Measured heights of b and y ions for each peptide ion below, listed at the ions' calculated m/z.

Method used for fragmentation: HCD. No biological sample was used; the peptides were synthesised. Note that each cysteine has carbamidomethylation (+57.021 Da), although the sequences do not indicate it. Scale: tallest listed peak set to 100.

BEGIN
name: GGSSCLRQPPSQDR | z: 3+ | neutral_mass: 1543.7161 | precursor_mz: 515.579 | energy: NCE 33
mass/charge	Relative	Ion
846.389	21	b_8
827.401	7	y_7
744.355	3	y_13++
718.330	13	b_7
715.844	66	y_12++
699.342	61	y_6
672.328	100	y_11++
628.812	82	y_10++
602.289	96	y_5
548.797	48	y_9++
505.237	22	y_4
492.254	27	y_8++
472.224	6	b_9++
423.698	3	b_8++
418.204	5	y_3
350.175	64	y_6++
301.648	8	y_5++
290.146	2	y_2
289.114	2	b_4
202.082	9	b_3
175.119	26	y_1
115.050	15	b_2
END

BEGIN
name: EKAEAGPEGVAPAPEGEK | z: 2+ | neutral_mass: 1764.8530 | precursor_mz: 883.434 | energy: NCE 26
mass/charge	Relative	Ion
1508.723	13	y_16
1437.686	6	y_15
1308.643	34	y_14
1237.606	54	y_13
1207.595	25	b_13
1180.584	49	y_12
1083.532	4	y_11
1039.505	29	b_11
968.468	28	b_10
954.489	26	y_10
897.468	9	y_9
869.400	5	b_9
818.912	17	y_17++
812.378	14	b_8
798.399	79	y_8
727.362	100	y_7
683.336	3	b_7
630.309	9	y_6
590.796	4	y_12++
586.283	22	b_6
559.272	88	y_5
529.262	25	b_5
462.219	4	y_4
458.225	23	b_4
333.177	24	y_3
329.182	38	b_3
276.155	3	y_2
258.145	23	b_2
147.113	13	y_1
END

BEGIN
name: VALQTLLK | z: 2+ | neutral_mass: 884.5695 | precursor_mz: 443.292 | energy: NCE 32
mass/charge	Relative	Ion
786.508	90	y_7
715.471	100	y_6
602.387	37	y_5
474.329	37	y_4
412.255	3	b_4
373.281	16	y_3
358.239	3	y_6++
284.197	3	b_3
260.197	18	y_2
171.113	62	b_2
147.113	28	y_1
END

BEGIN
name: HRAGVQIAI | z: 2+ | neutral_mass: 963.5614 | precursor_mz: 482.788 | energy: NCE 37
mass/charge	Relative	Ion
833.474	3	b_8
762.437	7	b_7
649.353	73	b_6
521.294	30	b_5
422.226	3	b_4
417.241	1	b_8++
381.722	7	b_7++
325.180	100	b_6++
294.167	4	b_2
261.151	5	b_5++
203.139	12	y_2
132.102	14	y_1
END

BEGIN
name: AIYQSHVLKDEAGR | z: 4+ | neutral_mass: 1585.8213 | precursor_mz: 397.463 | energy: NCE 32
mass/charge	Relative	Ion
1111.585	3	y_10
1024.553	5	y_9
887.495	54	y_8
788.426	90	y_7
701.857	16	y_12++
675.342	65	y_6
620.326	22	y_11++
556.296	73	y_10++
547.247	100	y_5
512.780	37	y_9++
468.241	10	y_12+++
444.251	11	y_8++
432.220	67	y_4
394.717	9	y_7++
371.200	4	y_10+++
342.189	5	y_9+++
338.175	15	y_6++
303.178	48	y_3
274.127	3	y_5++
232.140	12	y_2
185.128	22	b_2
175.119	13	y_1
END